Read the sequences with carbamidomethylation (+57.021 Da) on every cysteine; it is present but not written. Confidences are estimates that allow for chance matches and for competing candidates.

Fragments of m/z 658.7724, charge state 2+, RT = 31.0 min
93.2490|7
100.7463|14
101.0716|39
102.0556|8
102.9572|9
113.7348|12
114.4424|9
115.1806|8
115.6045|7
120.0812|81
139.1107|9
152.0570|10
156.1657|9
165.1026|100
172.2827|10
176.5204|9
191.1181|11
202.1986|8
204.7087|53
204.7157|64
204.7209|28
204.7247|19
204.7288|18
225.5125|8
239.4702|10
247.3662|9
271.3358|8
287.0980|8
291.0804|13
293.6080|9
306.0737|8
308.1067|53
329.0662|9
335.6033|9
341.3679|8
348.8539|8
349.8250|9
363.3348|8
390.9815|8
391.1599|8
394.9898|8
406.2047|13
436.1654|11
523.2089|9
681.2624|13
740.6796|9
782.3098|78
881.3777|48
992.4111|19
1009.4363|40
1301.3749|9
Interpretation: FCQVTCDSGSR 0.99
Chemical formula: C51H81N17O20S2
Theoretical neutral mass: 1315.5285 Da
Share of listed intensity explained: 40%
Backbone bonds with an ion: 5 of 10
Neutral mass: 1315.530 Da
Residues the ladder does not order: F1-C2, C6-D7, S8-R11
Annotated peaks: 101.0716: imm. Q | 120.0812: imm. F | 308.1067: b2 | 406.2047: y4 | 436.1654: b3 | 681.2624: y6 | 782.3098: y7 | 881.3777: y8 | 992.4111: y9-NH3 | 1009.4363: y9

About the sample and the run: Cleavage enzyme: trypsin. Tandem mass spectra were obtained on Q Exactive.